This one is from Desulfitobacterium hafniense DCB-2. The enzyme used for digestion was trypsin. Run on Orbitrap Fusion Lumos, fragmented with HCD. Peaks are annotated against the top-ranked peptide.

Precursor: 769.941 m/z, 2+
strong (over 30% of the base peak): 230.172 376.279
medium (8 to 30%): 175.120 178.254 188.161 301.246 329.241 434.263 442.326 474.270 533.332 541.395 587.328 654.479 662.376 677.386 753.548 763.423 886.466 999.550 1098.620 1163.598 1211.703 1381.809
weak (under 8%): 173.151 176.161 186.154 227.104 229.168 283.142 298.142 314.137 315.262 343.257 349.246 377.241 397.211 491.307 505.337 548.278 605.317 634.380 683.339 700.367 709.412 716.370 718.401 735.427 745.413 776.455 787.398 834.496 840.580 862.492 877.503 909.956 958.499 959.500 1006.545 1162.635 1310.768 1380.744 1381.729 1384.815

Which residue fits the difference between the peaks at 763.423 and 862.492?
A gap of 99.069 fits valine (V), residue mass 99.068.

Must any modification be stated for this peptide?
Yes, the peptide is modified: a TMT 6/10/11-plex tag on the N-terminus and a TMT 6/10/11-plex tag on K9.

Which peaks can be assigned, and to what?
{"230.172": "whole tag", "376.279": "y1", "763.423": "b5", "677.386": "y3", "662.376": "b4", "434.263": "b2", "1163.598": "b8", "533.332": "b3", "862.492": "b6", "491.307": "y2", "377.241": "b1", "1162.635": "y8", "877.503": "y5", "505.337": "a3", "834.496": "a6", "349.246": "a1", "776.455": "y4", "634.380": "a4", "1006.545": "y6", "735.427": "a5", "745.413": "b5-H2O"}

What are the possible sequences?
(tmt)-FGVETVWDK(tmt) - very strong, 99%
Apparently also in the isolation window: (tmt)-VLVIVSPEAVER/2 at m/z 770.48, with y1 175.120, b2 442.326, y4 474.270, b3 541.395, b4 654.479, y6 700.367, b5 753.548, y7 787.398, b6 840.580, y8 886.466, y9 999.550, y10 1098.620, y11 1211.703